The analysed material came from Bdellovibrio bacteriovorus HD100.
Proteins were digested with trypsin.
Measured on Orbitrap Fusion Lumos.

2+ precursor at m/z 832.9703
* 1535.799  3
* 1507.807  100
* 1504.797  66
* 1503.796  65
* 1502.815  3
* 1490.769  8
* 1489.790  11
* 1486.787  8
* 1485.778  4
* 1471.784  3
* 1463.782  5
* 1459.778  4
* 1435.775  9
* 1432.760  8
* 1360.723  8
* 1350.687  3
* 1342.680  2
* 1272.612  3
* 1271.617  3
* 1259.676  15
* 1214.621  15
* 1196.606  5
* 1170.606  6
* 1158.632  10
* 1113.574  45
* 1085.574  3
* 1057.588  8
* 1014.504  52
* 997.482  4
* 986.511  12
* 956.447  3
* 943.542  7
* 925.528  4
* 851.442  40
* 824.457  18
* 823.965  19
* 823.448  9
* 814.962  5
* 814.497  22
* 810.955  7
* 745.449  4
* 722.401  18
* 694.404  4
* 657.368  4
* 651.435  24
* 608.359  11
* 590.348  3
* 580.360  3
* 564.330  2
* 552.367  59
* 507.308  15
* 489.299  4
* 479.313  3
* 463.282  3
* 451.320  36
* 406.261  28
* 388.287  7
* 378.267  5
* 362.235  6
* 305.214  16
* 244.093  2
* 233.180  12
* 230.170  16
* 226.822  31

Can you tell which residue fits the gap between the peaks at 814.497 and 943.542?
The gap equals 129.045 and corresponds to glutamate (E), which has a residue mass of 129.043.

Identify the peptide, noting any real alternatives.
(tmtpro)-TTTNEYVTK(tmtpro)
Confidence: 0.99

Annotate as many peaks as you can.
  244.093 NE internal
  305.214 whole tag
  378.267 a1
  406.261 b1
  451.320 y1
  479.313 a2
  489.299 b2-H2O
  507.308 b2
  552.367 y2
  580.360 a3
  590.348 b3-H2O
  608.359 b3
  651.435 y3
  694.404 a4
  722.401 b4
  814.497 y4
  823.448 a5
  823.965 prec-H2O(2+)
  824.457 prec-NH3(2+)
  851.442 b5
  925.528 y5-H2O
  943.542 y5
  986.511 a6
  997.482 b6-NH3
  1014.504 b6
  1057.588 y6
  1085.574 a7
  1113.574 b7
  1158.632 y7
  1196.606 b8-H2O
  1214.621 b8
  1259.676 y8

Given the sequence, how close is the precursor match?
By calculation the m/z is 832.9712, which means an error of -1.1 ppm.